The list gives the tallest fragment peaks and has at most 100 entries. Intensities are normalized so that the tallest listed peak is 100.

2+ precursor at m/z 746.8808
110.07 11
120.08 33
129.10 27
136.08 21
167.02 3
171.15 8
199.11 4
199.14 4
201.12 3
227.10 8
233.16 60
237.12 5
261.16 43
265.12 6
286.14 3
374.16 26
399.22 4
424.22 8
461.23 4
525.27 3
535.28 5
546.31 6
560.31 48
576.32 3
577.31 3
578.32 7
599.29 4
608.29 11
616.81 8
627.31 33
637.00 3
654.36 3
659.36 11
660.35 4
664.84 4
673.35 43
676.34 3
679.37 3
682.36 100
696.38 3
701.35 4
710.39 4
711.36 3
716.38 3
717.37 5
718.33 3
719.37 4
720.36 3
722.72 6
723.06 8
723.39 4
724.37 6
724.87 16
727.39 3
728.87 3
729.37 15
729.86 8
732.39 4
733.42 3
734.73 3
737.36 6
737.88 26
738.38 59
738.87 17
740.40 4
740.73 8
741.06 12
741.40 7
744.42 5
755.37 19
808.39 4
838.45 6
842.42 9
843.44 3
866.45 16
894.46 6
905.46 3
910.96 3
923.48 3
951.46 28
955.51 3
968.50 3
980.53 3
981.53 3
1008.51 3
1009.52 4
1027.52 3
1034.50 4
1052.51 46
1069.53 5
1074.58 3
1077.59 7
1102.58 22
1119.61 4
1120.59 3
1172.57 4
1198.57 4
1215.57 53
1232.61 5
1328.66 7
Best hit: FLYTGRQPRPEE, 99%
Elemental formula: C67H101N19O20; Backbone bonds with an ion: 7 of 11; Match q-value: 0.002; Source protein: Glyoxylate reductase/hydroxypyruvate reductase (GRHPR, Q9UBQ7); Protein's organism: Homo sapiens; Precursor neutral mass: 1491.747 Da
Annotation: y3 at 374.16; y5 at 627.31; y6 at 755.37; y8 at 968.50; y9 at 1069.53; y9++ at 535.28; y10 at 1232.61; y10++ at 616.81; b2 at 261.16; b3 at 424.22; b4 at 525.27; b7 at 866.45; b9 at 1119.61; b9++ at 560.31; b11++ at 673.35; y6-H2O at 737.36; y8-NH3 at 951.46; y9-NH3 at 1052.51; y10-NH3 at 1215.57; y10-NH3++ at 608.29; b9-NH3 at 1102.58; b11-NH3++ at 664.84; a2 at 233.16; precursor-H2O++ at 737.88; precursor-NH3++ at 738.38; internal-PE-CO at 199.11; internal-PE at 227.10; internal-YT-CO at 237.12; internal-YT at 265.12; F immonium at 120.08; Y immonium at 136.08

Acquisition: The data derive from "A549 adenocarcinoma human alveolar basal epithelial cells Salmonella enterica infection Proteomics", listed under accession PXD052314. The study's record names Escherichia coli and Homo sapiens. The sample: strain: A549; material: cells. No enzymatic digestion preceded the measurement of these peptides. Mass spectrometer Orbitrap Exploris 480, fragmentation HCD.